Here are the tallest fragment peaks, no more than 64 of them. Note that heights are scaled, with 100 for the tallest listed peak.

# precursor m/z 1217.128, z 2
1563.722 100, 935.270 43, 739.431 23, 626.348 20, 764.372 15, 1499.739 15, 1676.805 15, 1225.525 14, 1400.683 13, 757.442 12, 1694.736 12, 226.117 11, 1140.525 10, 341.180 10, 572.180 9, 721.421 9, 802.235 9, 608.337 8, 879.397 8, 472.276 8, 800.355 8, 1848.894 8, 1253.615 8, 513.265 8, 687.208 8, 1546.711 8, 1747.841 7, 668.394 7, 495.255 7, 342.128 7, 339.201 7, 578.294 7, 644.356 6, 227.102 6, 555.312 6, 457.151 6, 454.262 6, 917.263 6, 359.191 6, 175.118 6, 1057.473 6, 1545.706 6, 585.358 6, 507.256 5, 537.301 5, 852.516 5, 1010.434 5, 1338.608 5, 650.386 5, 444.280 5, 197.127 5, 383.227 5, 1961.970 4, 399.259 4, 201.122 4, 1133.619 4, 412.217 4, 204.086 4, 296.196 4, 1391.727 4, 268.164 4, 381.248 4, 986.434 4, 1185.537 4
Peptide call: ASSILLTAIPQISQMDWAQTMK (prob. 99%)
PTMs: none
Elemental formula: C107H177N27O33S2
Monoisotopic mass: 2432.2444 Da
Matched intensity: 53%
Species: Sparus aurata
Fragment annotation:
1563.722 100 (y13), 935.270 43 (?), 739.431 23 (b8-H2O), 626.348 20 (?), 764.372 15 (y6), 1499.739 15 (?), 1676.805 15 (y14), 1225.525 14 (y10), 1400.683 13 (?), 757.442 12 (b8), 1694.736 12 (?), 226.117 11 (internal PQ), 1140.525 10 (?), 341.180 10 (b4-H2O), 572.180 9 (?), 721.421 9 (?), 802.235 9 (?), 608.337 8 (?), 879.397 8 (y7), 472.276 8 (b5), 800.355 8 (?), 1848.894 8 (y16), 1253.615 8 (?), 513.265 8 (?), 687.208 8 (?), 1546.711 8 (y13-H2O M+1), 1747.841 7 (y15), 668.394 7 (b7-H2O), 495.255 7 (?), 342.128 7 (?), 339.201 7 (internal IPQ), 578.294 7 (y5), 644.356 6 (?), 227.102 6 (?), 555.312 6 (?), 457.151 6 (?), 454.262 6 (b5-H2O), 917.263 6 (?), 359.191 6 (b4), 175.118 6 (?), 1057.473 6 (?), 1545.706 6 (y13-H2O), 585.358 6 (b6), 507.256 5 (y4), 537.301 5 (?), 852.516 5 (b9-H2O), 1010.434 5 (y8), 1338.608 5 (y11), 650.386 5 (?), 444.280 5 (a5), 197.127 5 (?), 383.227 5 (internal TAIP), 1961.970 4 (y17), 399.259 4 (internal LLTA), 201.122 4 (internal SI), 1133.619 4 (?), 412.217 4 (?), 204.086 4 (?), 296.196 4 (?), 1391.727 4 (?), 268.164 4 (?), 381.248 4 (?), 986.434 4 (?), 1185.537 4 (?)

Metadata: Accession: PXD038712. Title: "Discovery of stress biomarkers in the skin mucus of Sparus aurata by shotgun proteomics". In terms of species, the sample is from Sparus aurata. Conditions of this sample: material: skin mucus; treatment: hypoxia. Protease for the digest: trypsin. Which instrument? Q Exactive.